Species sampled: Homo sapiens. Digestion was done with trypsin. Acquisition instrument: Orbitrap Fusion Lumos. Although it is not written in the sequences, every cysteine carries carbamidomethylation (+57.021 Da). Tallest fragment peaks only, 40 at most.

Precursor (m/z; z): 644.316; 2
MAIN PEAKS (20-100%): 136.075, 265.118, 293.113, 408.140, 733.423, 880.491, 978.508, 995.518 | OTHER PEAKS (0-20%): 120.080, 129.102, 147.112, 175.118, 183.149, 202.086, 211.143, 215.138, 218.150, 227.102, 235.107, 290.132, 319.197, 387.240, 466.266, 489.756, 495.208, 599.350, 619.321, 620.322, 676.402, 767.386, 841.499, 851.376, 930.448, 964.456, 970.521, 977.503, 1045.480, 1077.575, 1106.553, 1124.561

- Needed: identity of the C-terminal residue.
  K = lysine.

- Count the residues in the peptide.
  Peptide length = 11 residues.

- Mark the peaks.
  147.11 is y1, 218.15 is y2, 319.20 is y3, 466.27 is y4, 676.40 is y6, 733.42 is y7, 880.49 is y8, 995.52 is y9, 1124.56 is y10, 293.11 is b2, 408.14 is b3, 129.10 is y1-H2O, 977.50 is y9-H2O, 1106.55 is y10-H2O, 265.12 is a2, 183.15 is internal-PL-CO, 211.14 is internal-PL, 120.08 is Imm-F, 136.08 is Imm-Y

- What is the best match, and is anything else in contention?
  YEDFGPLFTAK [99%]

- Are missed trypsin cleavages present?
  No.